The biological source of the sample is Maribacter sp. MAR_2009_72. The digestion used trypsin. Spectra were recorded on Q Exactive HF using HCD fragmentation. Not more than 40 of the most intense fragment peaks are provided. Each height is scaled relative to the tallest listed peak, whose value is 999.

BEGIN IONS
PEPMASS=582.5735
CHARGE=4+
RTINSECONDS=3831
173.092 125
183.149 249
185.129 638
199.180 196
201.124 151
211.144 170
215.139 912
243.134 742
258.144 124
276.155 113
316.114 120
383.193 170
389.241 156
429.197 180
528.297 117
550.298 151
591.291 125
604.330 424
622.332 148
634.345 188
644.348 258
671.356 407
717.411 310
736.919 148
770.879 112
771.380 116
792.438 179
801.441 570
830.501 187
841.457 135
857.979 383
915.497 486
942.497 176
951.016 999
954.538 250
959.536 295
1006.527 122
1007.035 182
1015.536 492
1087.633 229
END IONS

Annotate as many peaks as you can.
276.155 y2
389.241 y3
604.330 y5
717.411 y6
830.501 y7
959.536 y8
1087.633 y9
736.919 y12++
801.441 y13++
857.979 y14++
915.497 y15++
951.016 y16++
634.345 y16+++
1015.536 y17++
185.129 b2
258.144 y2-H2O
792.438 y13-H2O++
1006.527 y17-H2O++
201.124 IS internal
215.139 IE-CO internal
243.134 IE internal
316.114 EAD internal
429.197 IEAD internal
1007.035 y17-H2O++ M+1

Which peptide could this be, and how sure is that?
ALIEADIEEQKKEIISQLEK
Est. probability: 99%
Alternative assignments: none in contention